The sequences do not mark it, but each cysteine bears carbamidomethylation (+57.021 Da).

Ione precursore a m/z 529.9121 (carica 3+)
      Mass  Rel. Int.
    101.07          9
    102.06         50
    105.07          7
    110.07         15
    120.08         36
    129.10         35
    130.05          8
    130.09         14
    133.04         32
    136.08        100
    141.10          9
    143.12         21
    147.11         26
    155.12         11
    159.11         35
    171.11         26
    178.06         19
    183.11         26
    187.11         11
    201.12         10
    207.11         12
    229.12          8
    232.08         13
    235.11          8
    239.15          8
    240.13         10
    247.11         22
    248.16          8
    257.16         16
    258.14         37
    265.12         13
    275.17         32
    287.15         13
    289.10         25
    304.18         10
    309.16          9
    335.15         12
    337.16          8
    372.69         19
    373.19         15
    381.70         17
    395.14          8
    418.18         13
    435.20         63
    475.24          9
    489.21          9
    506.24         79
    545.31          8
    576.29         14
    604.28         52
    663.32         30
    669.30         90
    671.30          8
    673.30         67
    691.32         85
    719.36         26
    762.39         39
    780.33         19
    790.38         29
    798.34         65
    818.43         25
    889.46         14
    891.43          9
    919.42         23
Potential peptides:
1. FRNGESVEYACQK, probability 0.99
Modified residues: only the fixed ones | Formula: C67H102N20O23S | Calculated mass: 1586.7147 Da | Share of listed intensity explained: 78% | Cleavages seen: 10 of 12 | Protein: Complement factor H (cfhl5, A0ABM3CBB4) | Position in protein: 311-323 | Observed mass: 1586.714 Da
Assignments: 101.07 -> imm(Q); 102.06 -> imm(E); 120.08 -> imm(F); 129.10 -> y1-H2O; 130.09 -> y1-NH3; 133.04 -> imm(C(cam)); 136.08 -> imm(Y); 147.11 -> y1; 159.11 -> SV-CO internal; 187.11 -> SV internal; 207.11 -> YA-CO internal; 229.12 -> b4-H2O 2+; 232.08 -> AC internal; 235.11 -> YA internal; 257.16 -> y2-H2O; 258.14 -> y2-NH3; 275.17 -> y2; 287.15 -> b2-NH3; 289.10 -> CQ internal; 304.18 -> b2; 335.15 -> y5 2+; 337.16 -> b6-H2O 2+; 395.14 -> YAC internal; 418.18 -> y3-NH3; 435.20 -> y3; 475.24 -> b4; 489.21 -> y4-NH3; 506.24 -> y4; 576.29 -> a5; 604.28 -> b5; 663.32 -> a6; 669.30 -> y5; 673.30 -> b6-H2O; 691.32 -> b6; 762.39 -> a7; 780.33 -> y6-H2O; 790.38 -> b7; 798.34 -> y6; 891.43 -> a8; 919.42 -> b8

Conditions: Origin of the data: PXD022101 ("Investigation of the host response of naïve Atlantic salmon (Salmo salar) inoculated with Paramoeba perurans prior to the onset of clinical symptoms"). Sample from Salmo salar. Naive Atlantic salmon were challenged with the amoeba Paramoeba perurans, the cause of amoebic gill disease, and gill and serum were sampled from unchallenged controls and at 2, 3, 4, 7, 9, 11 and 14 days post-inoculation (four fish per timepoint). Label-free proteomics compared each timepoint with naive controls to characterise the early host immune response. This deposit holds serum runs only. Experimental condition: material: blood serum. Protein cleavage by trypsin. Fragmentation was carried out by HCD, with Q Exactive as the instrument.